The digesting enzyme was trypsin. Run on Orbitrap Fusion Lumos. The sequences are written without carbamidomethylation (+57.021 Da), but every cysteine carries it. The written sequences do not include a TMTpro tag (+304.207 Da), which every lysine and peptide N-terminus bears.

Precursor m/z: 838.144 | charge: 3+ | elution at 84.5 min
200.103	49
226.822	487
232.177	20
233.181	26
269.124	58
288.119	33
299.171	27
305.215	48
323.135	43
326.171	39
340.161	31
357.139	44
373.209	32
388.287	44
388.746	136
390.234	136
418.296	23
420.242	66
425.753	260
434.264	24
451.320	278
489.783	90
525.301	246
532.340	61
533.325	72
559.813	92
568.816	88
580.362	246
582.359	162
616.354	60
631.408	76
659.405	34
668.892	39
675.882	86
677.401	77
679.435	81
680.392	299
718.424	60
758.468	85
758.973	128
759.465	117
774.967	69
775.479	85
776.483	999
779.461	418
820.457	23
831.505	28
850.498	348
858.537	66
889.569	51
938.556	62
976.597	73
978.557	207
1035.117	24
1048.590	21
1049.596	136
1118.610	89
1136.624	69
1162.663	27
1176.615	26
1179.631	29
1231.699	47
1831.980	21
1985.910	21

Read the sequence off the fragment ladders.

The 3+ precursor at m/z 838.144 corresponds to a neutral mass of 2511.410 Da.

y series (read from the C-terminus; start 19.018, water plus a proton):
y1 451.320: +432.302 = K(+304.21)
y2 580.362: +129.042 = E
y3 679.435: +99.073 = V
y4 776.483: +97.048 = P
y5 889.569: +113.086 = L/I
y6 976.597: +87.028 = S
y(n) 1162.663: +186.066 = tentatively W, or A + D, or E + G, order unknown
Interval from the last y ion to the full peptide (MH+): 1349.75 = an unassigned stretch

Beginning at a proton (1.007), read the b ions from the N-terminus:
b1 420.242: +419.235 = D with the terminal +304.21
b2 533.325: +113.083 = L/I
b3 680.392: +147.067 = F
b4 779.461: +99.069 = V
b5 850.498: +71.037 = A
b6 978.557: +128.059 = Q
b7 1049.596: +71.039 = A
b8 1136.624: +87.028 = S

b 1136.624 plus y 1162.663 differs from the neutral mass plus two protons by 214.14 = tentatively L/I + T, order unknown

Together the steps give DLFVAQAS[214.14 Da][186.066 Da]SLPVEK, with each open stretch written as its mass. L is written for L/I.

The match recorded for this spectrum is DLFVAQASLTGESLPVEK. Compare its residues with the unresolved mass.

LT weighs 214.132, for the gap of 214.14.
GE weighs 186.064, for the gap of 186.066.
The peptide's calculated mass is 2511.408 Da.

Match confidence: very strong
Ion assignments: 200.103 (internal AQ) | 288.119 (internal TGE) | 299.171 (internal VAQ) | 305.215 (cleaved tag) | 326.171 (internal PVE) | 373.209 (internal ASLT) | 388.746 (y4^2) | 420.242 (b1) | 451.320 (y1) | 533.325 (b2) | 580.362 (y2) | 679.435 (y3) | 680.392 (b3) | 758.468 (y4-H2O) | 776.483 (y4) | 779.461 (b4) | 850.498 (b5) | 889.569 (y5) | 976.597 (y6) | 978.557 (b6) | 1049.596 (b7) | 1118.610 (b8-H2O) | 1136.624 (b8) | 1162.663 (y8) | 1231.699 (b9-H2O)